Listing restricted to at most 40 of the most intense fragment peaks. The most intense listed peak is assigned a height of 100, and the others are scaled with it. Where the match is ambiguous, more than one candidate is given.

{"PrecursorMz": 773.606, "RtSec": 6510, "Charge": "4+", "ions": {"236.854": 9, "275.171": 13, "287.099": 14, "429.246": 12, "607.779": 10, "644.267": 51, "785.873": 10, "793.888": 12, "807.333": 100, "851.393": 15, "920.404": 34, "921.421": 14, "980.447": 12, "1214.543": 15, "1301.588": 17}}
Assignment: HYDDLYIGNDALDVSVSPHFNQSNDQK
Reliability: 0.90
Calculated monoisotopic mass: 3090.3955 Da
Backbone bonds with an ion: 9 of 26
Taxon: Caenorhabditis elegans
Precursor neutral mass: 3090.395 Da
Order taken from the database: H1-L5, G8-L12, V14-V16, P18-H19, F20-D25, Q26-K27
Annotation: y2 = 275.171 | internal GND = 287.099 | y10^2 = 607.779 | b5 = 644.267 | y14^2 = 793.888 | b6 = 807.333 | y15^2 = 851.393 | b7 = 920.404 | y8 = 980.447 | y10 = 1214.543 | y11 = 1301.588

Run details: The sample derives from Caenorhabditis elegans. Young adult worms sonicated in PTS buffer; biotinylated proteins enriched on streptavidin agarose; reduced, alkylated, trypsin digested, detergent removed, C18 desalted. Sample conditions: material: whole animals, neuronal proteins labelled by TurboID; genotype: pan-neuronal pkc-1(A160E) gain of function; pan-neuronal TurboID; time: young adult; extract: streptavidin-enriched proteins, total peptides. Protein digestion was performed with trypsin. Run on Q Exactive HF, fragmented with HCD.